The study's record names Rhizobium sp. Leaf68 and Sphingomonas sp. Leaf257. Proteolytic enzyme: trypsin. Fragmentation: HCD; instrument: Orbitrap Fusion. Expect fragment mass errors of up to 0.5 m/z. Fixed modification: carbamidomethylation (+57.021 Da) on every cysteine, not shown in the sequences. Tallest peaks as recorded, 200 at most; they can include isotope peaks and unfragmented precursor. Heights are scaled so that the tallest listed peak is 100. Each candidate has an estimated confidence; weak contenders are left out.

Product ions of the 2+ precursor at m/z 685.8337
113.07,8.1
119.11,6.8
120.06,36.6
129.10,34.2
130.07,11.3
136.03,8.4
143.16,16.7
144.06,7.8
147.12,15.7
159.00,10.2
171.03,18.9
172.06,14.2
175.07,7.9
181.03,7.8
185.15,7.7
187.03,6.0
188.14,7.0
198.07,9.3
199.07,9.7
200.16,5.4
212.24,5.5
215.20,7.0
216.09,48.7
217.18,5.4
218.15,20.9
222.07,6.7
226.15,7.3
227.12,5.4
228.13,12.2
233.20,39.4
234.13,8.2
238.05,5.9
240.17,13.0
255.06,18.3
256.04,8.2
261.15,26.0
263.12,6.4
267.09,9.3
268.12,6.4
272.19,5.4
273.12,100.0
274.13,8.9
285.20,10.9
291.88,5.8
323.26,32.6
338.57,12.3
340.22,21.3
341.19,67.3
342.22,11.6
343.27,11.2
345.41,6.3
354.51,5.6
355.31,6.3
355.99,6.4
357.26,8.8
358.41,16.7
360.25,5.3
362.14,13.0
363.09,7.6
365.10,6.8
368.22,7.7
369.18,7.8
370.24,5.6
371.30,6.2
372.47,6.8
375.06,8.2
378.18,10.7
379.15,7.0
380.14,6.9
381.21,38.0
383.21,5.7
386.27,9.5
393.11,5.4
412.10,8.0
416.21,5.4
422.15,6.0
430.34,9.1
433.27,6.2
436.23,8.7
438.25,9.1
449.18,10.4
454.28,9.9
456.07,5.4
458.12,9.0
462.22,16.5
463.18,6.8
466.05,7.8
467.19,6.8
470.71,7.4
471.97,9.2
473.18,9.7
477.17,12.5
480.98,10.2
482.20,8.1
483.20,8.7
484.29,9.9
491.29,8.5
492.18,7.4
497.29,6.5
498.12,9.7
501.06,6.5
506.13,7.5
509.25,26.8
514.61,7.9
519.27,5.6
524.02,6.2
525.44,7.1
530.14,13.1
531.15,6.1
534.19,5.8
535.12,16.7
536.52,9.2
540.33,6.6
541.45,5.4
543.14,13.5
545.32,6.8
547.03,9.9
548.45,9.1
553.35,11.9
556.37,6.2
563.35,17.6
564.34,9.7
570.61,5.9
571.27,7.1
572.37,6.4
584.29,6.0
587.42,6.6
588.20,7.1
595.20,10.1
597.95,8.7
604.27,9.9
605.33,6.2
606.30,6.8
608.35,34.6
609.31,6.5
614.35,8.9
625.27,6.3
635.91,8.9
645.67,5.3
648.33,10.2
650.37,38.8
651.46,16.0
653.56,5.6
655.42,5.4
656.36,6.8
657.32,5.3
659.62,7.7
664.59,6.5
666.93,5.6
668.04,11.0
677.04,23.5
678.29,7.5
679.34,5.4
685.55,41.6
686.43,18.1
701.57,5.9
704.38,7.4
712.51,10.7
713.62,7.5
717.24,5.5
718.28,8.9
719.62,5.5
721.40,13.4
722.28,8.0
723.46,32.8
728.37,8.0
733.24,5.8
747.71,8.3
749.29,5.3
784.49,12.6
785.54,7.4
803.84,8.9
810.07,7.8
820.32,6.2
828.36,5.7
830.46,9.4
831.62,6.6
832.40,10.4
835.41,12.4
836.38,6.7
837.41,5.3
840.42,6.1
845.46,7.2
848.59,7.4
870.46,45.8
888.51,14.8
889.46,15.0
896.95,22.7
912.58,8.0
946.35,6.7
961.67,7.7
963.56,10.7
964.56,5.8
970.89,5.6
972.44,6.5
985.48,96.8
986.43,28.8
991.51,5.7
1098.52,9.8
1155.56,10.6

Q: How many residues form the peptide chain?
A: 12 residues.

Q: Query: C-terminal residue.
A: Lysine, K.

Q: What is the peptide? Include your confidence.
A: TNGIDFDVQYAK
Chance of being right: 0.99

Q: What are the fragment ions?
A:
* 120.06 = imm. F
* 129.10 = y1-H2O
* 136.03 = imm. Y
* 147.12 = y1
* 188.14 = a2
* 198.07 = b2-H2O
* 199.07 = b2-NH3
* 216.09 = b2
* 218.15 = y2
* 255.06 = b3-H2O
* 273.12 = b3
* 368.22 = b4-H2O
* 369.18 = b4-NH3
* 381.21 = y3
* 386.27 = b4
* 483.20 = b5-H2O
* 484.29 = b5-NH3 or y8-H2O++
* 491.29 = y4-H2O
* 509.25 = y4
* 608.35 = y5
* 609.31 = y5 13C
* 648.33 = b6
* 677.04 = precursor-H2O++
* 723.46 = y6
* 845.46 = b8-NH3
* 870.46 = y7
* 972.44 = b9-H2O
* 985.48 = y8
* 986.43 = y8 13C
* 1098.52 = y9
* 1155.56 = y10

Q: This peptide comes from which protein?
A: TonB-dependent receptor (NS258_07010, A0A147JA10, Sphingomonas sanguinis), residues 922 to 933; the same sequence is also encoded elsewhere (other genes: 1).

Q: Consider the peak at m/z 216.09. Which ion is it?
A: The ion b2 accounts for m/z 216.09: the first 2 residues (TN), charge 1+.

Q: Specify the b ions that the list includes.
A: b2, b3, b4 and b6.

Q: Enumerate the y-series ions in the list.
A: y1, y2, y3, y4, y5, y6, y7, y8, y9 and y10.